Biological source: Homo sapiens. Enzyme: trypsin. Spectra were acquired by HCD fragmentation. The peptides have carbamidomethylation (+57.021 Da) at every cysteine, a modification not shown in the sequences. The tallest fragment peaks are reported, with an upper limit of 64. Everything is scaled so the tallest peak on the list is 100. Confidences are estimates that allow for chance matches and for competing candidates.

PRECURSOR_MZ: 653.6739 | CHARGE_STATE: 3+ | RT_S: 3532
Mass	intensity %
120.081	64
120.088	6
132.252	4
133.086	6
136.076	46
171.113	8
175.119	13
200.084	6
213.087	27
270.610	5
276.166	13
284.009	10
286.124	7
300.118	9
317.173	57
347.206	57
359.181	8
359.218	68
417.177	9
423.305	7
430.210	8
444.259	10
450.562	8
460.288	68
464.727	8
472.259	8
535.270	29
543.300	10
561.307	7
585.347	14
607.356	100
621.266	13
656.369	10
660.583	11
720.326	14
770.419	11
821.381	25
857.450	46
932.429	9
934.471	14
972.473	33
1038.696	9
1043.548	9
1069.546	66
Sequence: IGIGMLAFSPDSYFLATR
Chance of being right: 0.99
Explained intensity: 56% | Precursor neutral mass: 1958.000 Da | Order taken from the database: I1-G2, I3-M5, A7-S9
Peak labels:
y5 607.356
y4 460.288
Imm-F 120.081
y3 347.206
Imm-Y 136.076
y7 857.450
y8 972.473
y9(2+) 535.270
internal PD 213.087
b6 585.347
y2 276.166
y1 175.119
y6 770.419
internal SPD 300.118
b2 171.113
b5 472.259